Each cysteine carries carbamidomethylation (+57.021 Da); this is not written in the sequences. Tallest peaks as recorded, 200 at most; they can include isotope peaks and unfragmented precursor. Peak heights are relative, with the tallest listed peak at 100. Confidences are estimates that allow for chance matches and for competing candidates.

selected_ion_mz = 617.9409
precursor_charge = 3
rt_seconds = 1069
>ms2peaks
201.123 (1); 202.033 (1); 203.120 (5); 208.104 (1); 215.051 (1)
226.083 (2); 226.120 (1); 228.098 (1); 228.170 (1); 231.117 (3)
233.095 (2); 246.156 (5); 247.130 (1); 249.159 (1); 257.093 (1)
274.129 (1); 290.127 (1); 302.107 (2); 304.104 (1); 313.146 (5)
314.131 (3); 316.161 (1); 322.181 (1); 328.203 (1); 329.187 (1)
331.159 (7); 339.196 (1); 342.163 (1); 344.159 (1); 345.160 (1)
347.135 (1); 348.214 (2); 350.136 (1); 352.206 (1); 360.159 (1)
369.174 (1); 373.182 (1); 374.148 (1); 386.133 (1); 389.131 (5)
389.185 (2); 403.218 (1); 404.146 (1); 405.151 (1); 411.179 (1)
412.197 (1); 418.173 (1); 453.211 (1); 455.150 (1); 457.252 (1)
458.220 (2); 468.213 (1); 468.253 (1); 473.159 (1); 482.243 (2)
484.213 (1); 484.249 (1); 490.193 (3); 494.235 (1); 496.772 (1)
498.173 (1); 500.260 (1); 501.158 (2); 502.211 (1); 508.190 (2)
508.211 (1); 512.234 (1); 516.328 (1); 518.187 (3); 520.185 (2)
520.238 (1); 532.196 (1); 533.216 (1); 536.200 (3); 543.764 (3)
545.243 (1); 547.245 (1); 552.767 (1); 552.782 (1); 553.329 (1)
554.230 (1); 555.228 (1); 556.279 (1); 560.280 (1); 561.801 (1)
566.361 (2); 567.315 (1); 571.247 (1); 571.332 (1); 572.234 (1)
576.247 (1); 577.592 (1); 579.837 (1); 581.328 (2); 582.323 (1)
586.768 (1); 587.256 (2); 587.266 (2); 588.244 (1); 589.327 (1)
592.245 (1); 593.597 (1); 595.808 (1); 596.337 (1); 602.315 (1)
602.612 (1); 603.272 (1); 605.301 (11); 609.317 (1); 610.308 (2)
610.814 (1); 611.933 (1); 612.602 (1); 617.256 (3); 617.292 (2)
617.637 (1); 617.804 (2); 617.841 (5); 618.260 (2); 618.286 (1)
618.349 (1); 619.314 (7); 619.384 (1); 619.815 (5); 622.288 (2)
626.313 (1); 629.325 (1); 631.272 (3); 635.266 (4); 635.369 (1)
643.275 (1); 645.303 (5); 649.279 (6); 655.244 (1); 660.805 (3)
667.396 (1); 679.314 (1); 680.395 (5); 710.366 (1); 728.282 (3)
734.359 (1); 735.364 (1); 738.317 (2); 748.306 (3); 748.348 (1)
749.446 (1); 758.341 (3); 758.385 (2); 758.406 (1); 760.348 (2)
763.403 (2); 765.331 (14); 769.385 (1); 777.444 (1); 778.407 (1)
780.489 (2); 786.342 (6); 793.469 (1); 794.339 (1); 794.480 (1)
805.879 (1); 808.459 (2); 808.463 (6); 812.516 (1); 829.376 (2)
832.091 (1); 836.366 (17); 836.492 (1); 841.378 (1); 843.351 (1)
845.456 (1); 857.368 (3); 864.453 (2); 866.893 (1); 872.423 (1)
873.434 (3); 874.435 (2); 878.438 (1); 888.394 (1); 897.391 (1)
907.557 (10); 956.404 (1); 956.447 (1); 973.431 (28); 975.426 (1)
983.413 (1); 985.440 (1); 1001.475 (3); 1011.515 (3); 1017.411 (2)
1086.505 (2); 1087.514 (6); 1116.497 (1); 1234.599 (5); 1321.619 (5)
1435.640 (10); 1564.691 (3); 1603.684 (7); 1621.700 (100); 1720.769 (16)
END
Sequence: MVGEDSFIHACPFDAR - near certain
Error: -3.8 ppm; Explained intensity: 45%; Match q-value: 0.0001; Protein match: Glycosyl transferase group 1 (Amuc_2089, B2UPM0); Residues: 50-65; Species: Akkermansia muciniphila; Precursor neutral mass: 1850.801 Da; Order not shown by the fragments: S6-F7, P12-D14, A15-R16
Peak identities:
- a2, 203.120
- b2, 231.117
- y2, 246.156
- y3-NH3, 344.159
- internal-DSF, 350.136
- internal-GEDS, 389.131
- internal-CPFD, 520.185
- b5, 532.196
- y9++, 543.764
- y5, 605.301
- precursor-H2O+++, 611.933
- y11++, 660.805
- b7-H2O, 748.306
- y6, 765.331
- y7, 836.366
- y8-NH3, 956.404
- y8, 973.431
- y9, 1086.505
- y12, 1435.640
- y13, 1564.691
- y14-H2O, 1603.684
- y14, 1621.700
- y15, 1720.769

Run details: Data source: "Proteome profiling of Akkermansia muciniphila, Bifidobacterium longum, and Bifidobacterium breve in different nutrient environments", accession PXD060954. Sample: Akkermansia muciniphila ATCC BAA-835. For digestion, trypsin was used. MS instrument: timsTOF Pro.